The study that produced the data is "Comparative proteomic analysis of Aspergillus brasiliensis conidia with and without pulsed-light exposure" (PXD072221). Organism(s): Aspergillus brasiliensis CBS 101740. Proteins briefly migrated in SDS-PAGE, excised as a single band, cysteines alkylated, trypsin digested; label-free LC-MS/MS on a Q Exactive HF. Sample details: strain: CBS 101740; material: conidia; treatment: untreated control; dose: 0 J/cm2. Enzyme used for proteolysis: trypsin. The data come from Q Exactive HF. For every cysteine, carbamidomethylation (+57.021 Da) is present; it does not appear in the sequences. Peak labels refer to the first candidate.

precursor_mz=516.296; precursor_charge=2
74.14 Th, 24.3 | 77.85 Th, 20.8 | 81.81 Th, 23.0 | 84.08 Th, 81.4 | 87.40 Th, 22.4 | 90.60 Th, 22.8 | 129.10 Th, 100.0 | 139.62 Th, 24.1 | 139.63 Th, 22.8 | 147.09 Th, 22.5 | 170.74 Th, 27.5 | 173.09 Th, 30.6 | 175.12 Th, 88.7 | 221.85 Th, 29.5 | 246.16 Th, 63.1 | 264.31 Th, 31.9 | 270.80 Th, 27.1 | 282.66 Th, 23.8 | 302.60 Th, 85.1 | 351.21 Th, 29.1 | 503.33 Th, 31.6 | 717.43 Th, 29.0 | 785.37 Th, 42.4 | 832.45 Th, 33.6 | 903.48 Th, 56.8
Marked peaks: 175.12: y1; 503.33: y4; 717.43: y6; 832.45: y7; 84.08: imm. K-NH3
Peptide matches:
1) KADVDLSKR 0.99
Modified residues: none | Calculated mass: 1030.5771 Da | Matched intensity: 27% | Backbone bonds with an ion: 4 of 8 | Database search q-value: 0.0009 | Protein: Ribosomal protein S13p/S18e (ASPBRDRAFT_205622, A0A1L9UNP1) | Location: 54-62 | Taxon: Aspergillus brasiliensis | Measured neutral mass: 1030.577 Da